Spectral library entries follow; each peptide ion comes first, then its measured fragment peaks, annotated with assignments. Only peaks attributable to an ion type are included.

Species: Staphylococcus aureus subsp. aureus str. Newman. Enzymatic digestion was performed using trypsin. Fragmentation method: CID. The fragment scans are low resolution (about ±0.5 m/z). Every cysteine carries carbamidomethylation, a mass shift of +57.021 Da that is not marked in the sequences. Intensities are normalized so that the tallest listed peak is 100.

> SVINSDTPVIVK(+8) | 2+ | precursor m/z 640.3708
peak 187.20 / 7 "b2"
peak 254.32 / 5 "y2"
peak 300.23 / 13 "b3"
peak 367.49 / 5 "y3"
peak 483.51 / 6 "b5-H2O"
peak 501.41 / 8 "b5"
peak 547.39 / 100 "y10^2"
peak 563.58 / 20 "y5"
peak 587.97 / 5 "y11-H2O^2"
peak 616.44 / 10 "b6"
peak 631.41 / 49 "precursor-H2O^2"
peak 664.68 / 16 "y6"
peak 700.47 / 5 "b7-NH3"
peak 717.42 / 9 "b7"
peak 779.60 / 29 "y7"
peak 848.62 / 10 "y8-H2O"
peak 866.63 / 48 "y8"
peak 913.62 / 6 "b9"
peak 962.76 / 15 "y9-H2O"
peak 963.79 / 6 "y9-H2O M+1"
peak 980.70 / 67 "y9"
peak 981.61 / 4 "y9 M+1"
peak 1008.73 / 6 "b10-H2O"
peak 1026.73 / 11 "b10"
peak 1075.85 / 7 "y10-H2O"
peak 1076.80 / 12 "y10-NH3"
peak 1093.76 / 31 "y10"
peak 1108.76 / 6 "b11-NH3"
peak 1125.89 / 14 "b11"
Match probability: 0.99

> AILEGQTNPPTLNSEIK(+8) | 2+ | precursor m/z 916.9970
peak 427.28 / 2 "b4"
peak 598.34 / 7 "y5"
peak 612.38 / 4 "b6"
peak 696.48 / 3 "b7-NH3"
peak 697.41 / 2 "b7-NH3 M+1"
peak 711.46 / 4 "y6"
peak 713.43 / 4 "b7"
peak 714.37 / 2 "b7 M+1"
peak 768.57 / 4 "y14^2"
peak 809.44 / 14 "b8-H2O"
peak 825.09 / 11 "y15^2"
peak 827.41 / 22 "b8"
peak 828.46 / 7 "b8 M+1"
peak 909.53 / 3 "y8"
peak 988.56 / 2 "y9-H2O"
peak 1006.64 / 100 "y9"
peak 1007.64 / 39 "y9 M+1"
peak 1120.64 / 18 "y10"
peak 1121.78 / 6 "y10 M+1"
peak 1218.75 / 3 "b12-NH3"
peak 1221.69 / 11 "y11"
peak 1222.68 / 6 "y11 M+1"
peak 1235.83 / 2 "b12"
peak 1406.84 / 6 "y13"
peak 1407.85 / 3 "y13 M+1"
peak 1662.00 / 2 "b16-NH3"
peak 1678.92 / 2 "b16"
Match probability: 0.99

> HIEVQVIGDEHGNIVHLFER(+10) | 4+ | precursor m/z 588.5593
peak 251.10 / 7 "b2"
peak 356.26 / 11 "y5^2"
peak 362.27 / 4 "b3-H2O"
peak 461.34 / 10 "y3"
peak 479.27 / 5 "b4"
peak 511.75 / 18 "y13^3"
peak 549.45 / 23 "y14^3"
peak 574.41 / 16 "y4"
peak 575.44 / 6 "y4 M+1"
peak 607.42 / 24 "b5"
peak 608.51 / 4 "b5 M+1"
peak 616.46 / 16 "y10^2"
peak 681.10 / 9 "y11^2"
peak 701.25 / 19 "y18^3"
peak 706.40 / 33 "b6"
peak 707.43 / 11 "b6 M+1"
peak 711.44 / 22 "y5"
peak 712.55 / 6 "y5 M+1"
peak 723.42 / 14 "b19^3"
peak 738.69 / 19 "y12^2"
peak 767.09 / 100 "y13^2"
peak 771.57 / 22 "b14^2"
peak 810.55 / 5 "y6"
peak 819.54 / 5 "b7"
peak 821.08 / 28 "b15^2"
peak 823.64 / 52 "y14^2"
peak 872.88 / 16 "y15^2"
Match probability: 0.99